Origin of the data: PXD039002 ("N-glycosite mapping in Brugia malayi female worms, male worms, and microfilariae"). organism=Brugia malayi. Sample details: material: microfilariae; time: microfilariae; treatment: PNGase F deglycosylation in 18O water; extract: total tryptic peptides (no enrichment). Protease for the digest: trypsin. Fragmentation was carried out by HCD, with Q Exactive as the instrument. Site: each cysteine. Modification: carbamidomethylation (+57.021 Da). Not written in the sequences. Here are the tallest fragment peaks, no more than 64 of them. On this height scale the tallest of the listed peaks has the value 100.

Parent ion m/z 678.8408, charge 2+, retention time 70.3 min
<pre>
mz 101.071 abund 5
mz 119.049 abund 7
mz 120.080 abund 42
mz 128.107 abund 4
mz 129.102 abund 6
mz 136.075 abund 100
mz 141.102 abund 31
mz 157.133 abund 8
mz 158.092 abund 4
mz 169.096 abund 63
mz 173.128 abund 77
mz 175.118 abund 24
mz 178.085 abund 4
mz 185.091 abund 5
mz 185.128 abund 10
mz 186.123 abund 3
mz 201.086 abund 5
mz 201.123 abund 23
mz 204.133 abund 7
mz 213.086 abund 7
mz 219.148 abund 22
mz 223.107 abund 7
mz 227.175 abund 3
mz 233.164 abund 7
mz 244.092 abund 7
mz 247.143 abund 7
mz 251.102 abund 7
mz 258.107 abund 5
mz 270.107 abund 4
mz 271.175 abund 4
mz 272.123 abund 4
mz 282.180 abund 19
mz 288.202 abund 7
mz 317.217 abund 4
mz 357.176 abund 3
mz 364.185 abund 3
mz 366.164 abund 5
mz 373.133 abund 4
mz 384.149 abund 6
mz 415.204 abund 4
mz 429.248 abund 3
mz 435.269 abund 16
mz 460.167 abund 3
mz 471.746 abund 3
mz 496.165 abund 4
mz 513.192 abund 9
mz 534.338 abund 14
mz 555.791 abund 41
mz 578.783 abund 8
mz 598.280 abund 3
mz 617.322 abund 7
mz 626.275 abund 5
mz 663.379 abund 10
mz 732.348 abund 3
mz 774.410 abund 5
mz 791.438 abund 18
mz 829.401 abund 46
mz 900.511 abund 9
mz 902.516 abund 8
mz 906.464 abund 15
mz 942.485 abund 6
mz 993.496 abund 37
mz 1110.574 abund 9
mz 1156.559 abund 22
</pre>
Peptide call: SLYSDQEVFIR 0.99
PTMs: none
Formula: C61H93N15O20
Theoretical neutral mass: 1355.6721 Da
Error: -3.7 ppm
Explained intensity: 57%
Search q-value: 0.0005
Measured neutral mass: 1355.667 Da
Order taken from the database: S1-L2
Identified fragments: immonium Q at 101.071, immonium F at 120.080, immonium Y at 136.075, y1-17 at 158.092, a2 at 173.128, y1 at 175.118, b2 at 201.123, int VF-28 at 219.148, int YS-28 at 223.107, int DQ at 244.092, int VF at 247.143, int YS at 251.102, int QE at 258.107, y2-17 at 271.175, y2 at 288.202, int QEV at 357.176, b3 at 364.185, int DQE at 373.133, y3 at 435.269, int SDQE at 460.167, y4 at 534.338, y9^2 at 578.783, y5 at 663.379, y6-17 at 774.410, y6 at 791.438, y7 at 906.464, y8 at 993.496, y9 at 1156.559